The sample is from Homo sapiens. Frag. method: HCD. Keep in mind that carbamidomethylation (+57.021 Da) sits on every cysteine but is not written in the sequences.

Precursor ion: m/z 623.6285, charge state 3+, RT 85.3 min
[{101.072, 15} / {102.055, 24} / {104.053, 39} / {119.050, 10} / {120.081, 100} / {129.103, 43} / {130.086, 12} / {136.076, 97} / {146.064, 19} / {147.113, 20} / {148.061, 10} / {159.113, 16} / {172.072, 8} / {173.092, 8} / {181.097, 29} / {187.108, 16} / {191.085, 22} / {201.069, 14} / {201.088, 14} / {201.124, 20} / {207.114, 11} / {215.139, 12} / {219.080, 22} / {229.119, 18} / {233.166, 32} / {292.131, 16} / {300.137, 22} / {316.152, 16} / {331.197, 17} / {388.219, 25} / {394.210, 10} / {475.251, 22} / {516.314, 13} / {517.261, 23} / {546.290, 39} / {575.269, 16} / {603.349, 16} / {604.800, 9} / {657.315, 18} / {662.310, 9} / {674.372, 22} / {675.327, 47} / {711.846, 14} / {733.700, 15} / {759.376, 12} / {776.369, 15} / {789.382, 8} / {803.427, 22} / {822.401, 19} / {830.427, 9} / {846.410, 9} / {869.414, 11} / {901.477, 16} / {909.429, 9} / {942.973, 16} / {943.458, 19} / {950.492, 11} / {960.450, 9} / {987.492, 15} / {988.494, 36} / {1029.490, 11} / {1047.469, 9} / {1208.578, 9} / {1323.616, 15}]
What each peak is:
ion	m/z
y1 +K	147.113
y5	516.314
y6 +S	603.349
y8 +EA	803.427
y9 +F	950.492
y12 +GNS	1208.578
y12++	604.800
y13 +D	1323.616
y13++	662.310
y14++ +V	711.846
y15++ +E	776.369
y17++ +SV	869.414
b2 +MS	219.080
y1-H2O	129.103
y1-NH3	130.086
b2-H2O	201.069
b3-H2O	300.137
a2	191.085
internal SVE	316.152
imm. E	102.055
imm. M	104.053
imm. F	120.081
Candidates, best first:
- MSVEVDGNSFEASGPSKK - very strong, 99%
Monoisotopic mass: 1867.8622 Da; Mass error: +0.8 ppm; Neutral mass: 1867.864 Da